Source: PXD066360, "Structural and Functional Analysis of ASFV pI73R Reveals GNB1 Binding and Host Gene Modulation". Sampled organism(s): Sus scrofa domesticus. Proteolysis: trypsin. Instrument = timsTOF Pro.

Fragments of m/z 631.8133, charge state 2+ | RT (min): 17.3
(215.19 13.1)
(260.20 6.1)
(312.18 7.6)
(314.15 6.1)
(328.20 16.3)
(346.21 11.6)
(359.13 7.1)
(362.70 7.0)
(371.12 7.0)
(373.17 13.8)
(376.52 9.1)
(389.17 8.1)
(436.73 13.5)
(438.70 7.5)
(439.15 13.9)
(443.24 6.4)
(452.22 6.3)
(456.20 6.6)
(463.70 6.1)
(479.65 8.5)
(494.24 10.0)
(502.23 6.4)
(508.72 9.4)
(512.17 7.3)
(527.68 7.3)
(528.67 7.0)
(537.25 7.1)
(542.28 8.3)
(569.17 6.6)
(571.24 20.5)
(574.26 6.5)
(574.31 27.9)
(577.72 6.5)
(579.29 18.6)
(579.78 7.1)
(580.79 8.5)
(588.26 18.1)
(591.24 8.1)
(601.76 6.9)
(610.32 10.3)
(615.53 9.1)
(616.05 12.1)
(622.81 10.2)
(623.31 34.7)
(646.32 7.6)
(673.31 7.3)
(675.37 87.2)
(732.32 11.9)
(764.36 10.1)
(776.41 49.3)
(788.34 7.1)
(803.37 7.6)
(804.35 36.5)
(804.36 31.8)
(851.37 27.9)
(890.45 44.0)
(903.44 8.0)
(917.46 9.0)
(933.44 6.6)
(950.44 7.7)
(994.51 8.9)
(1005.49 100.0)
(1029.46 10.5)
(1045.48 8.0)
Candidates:
1. SGIDNTTDLQAK: high, 99%
Explained intensity: 56%; Bond coverage: 8 of 11; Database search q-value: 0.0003; Precursor neutral mass: 1261.612 Da
Matched peaks:
ion	m/z
y3+	346.21
y5+	574.31
y6+	675.37
y7+	776.41
y8+	890.45
y9+	1005.49
b4+	373.17
b6+	588.26
b8+	804.35
b10+	1045.48
y3-H2O+	328.20
y8-H2O++	436.73
y9-H2O++	494.24
y11-H2O++	579.29
y11-NH3++	579.78
b6-NH3+	571.24
precursor-H2O++	622.81
precursor-NH3++	623.31